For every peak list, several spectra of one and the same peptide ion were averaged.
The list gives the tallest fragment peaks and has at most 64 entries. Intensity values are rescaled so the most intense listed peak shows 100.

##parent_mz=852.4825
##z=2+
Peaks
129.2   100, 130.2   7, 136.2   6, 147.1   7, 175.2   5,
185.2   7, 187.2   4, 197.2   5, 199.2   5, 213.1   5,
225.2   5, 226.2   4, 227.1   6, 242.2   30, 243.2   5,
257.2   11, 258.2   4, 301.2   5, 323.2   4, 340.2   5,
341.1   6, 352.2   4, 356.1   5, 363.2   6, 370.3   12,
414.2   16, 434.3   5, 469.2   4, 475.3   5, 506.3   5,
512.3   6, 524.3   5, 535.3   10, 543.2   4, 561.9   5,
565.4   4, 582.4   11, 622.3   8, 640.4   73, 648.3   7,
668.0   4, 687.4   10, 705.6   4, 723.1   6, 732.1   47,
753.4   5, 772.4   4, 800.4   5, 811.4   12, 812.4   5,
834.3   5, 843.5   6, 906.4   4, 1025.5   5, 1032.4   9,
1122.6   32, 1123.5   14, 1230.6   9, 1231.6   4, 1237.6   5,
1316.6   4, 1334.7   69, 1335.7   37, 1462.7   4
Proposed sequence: LKKPDPTIYITASEK
How sure: high
Mods: none | Calculated monoisotopic mass: 1702.9505 Da | Bond coverage: 11 of 14
Fragment ions:
* 129.2 = y1-H2O+
* 136.2 = Imm-Y
* 147.1 = y1+
* 225.2 = b2-NH3+
* 242.2 = b2+
* 352.2 = b3-H2O+
* 363.2 = y3+
* 370.3 = b3+
* 434.3 = y4+
* 535.3 = y5+
* 561.9 = y10++
* 565.4 = b5-NH3+
* 582.4 = b5+
* 648.3 = y6+
* 668.0 = y12++
* 732.1 = y13++
* 811.4 = y7+
* 812.4 = y7+ 13C
* 843.5 = precursor-H2O++
* 906.4 = y8-H2O+
* 1025.5 = y9+
* 1122.6 = y10+
* 1123.5 = y10+ 13C
* 1237.6 = y11+
* 1316.6 = y12-H2O+
* 1334.7 = y12+
* 1335.7 = y12+ 13C
* 1462.7 = y13+

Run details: Biological source: Zea mays. Fragmentation by HCD. Fragment m/z values are accurate only to about 0.5.